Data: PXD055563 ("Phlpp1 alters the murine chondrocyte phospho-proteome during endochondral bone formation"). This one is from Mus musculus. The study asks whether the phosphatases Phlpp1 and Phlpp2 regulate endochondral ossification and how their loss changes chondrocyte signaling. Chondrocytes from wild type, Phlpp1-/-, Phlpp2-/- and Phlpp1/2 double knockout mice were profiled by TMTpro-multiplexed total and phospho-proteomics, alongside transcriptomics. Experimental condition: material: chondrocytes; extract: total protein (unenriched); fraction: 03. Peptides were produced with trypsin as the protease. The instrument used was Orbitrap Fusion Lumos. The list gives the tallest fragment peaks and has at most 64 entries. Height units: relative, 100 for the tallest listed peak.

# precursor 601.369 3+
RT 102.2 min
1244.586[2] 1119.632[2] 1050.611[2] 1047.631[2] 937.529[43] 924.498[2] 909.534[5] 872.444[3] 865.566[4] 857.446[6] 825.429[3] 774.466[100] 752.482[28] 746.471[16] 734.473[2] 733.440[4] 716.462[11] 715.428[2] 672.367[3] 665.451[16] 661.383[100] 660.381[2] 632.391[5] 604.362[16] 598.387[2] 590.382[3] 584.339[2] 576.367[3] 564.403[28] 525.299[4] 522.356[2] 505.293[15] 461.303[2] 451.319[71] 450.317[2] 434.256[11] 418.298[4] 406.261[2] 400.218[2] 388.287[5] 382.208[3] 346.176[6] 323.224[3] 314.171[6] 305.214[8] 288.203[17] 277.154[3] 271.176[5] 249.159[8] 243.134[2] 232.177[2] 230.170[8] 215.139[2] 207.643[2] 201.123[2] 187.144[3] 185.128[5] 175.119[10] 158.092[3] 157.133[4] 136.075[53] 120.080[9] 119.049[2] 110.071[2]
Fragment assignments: 774.47: b5; 661.38: b4; 451.32: y1; 136.08: imm. Y; 937.53: b6; 564.40: y2; 752.48: y4; 604.36: b3; 665.45: y3; 746.47: a5; 505.29: b2; 434.26: b1; 249.16: internal-IY-28; 305.21: cleaved tag; 909.53: a6; 865.57: y5; 277.15: internal-IY; 576.37: a3; 187.14: internal-TL-28; 201.12: internal-IS; 215.14: internal-TL; 734.47: y4-18; 406.26: a1; 1050.61: b7; 1119.63: b8-18
Potential peptides:
1. (tmtpro)-EAVGIYISTLK(tmtpro): almost certain, 99%
Modifications: a TMTpro tag on the N-terminus and a TMTpro tag on K11 | Elemental formula: C71[13C]14H142N14[15N]4O23 | Cleavages seen: 10 of 10 | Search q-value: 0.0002 | From protein: Activator of 90 kDa heat shock protein ATPase homolog 1 (Ahsa1, Q8BK64) | Neutral mass: 1801.085 Da | Order taken from the database: none